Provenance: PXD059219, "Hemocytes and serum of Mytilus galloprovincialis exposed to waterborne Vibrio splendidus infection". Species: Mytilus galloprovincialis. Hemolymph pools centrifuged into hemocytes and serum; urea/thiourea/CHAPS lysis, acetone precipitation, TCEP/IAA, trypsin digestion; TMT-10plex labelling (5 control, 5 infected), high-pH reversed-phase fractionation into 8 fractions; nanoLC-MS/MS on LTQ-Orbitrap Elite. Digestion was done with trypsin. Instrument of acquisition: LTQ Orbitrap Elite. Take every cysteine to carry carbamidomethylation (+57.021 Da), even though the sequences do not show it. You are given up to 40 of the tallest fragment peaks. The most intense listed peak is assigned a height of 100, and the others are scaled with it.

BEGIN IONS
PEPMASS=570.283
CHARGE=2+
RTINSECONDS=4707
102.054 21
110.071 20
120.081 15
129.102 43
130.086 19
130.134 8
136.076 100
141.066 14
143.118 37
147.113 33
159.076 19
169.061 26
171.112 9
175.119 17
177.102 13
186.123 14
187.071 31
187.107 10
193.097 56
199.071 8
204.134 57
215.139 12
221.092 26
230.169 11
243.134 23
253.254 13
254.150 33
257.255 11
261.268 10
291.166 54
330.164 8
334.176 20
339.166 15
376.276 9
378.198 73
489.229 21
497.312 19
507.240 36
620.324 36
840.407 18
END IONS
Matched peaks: 147.113 y1; 204.134 y2; 291.166 y3; 378.198 y4; 507.240 y5; 620.324 y6; 840.407 y8; 187.071 b2; 129.102 y1-18; 130.086 y1-17; 186.123 y2-18; 187.107 y2-17; 489.229 y5-18; 169.061 b2-18; 339.166 b4-18; 102.054 a1; 159.076 a2; 143.118 internal-GI-28; 171.112 internal-GI; 193.097 internal-GY-28; 215.139 internal-LE-28; 221.092 internal-GY; 243.134 internal-LE; 330.164 internal-LES; 334.176 internal-IGY; 136.076 imm Y
Putative peptide: EGIGYLESSGK
Confidence: 0.99
Mods: none
Elemental formula: C49H78N12O19
Bonds covered: 8 of 10
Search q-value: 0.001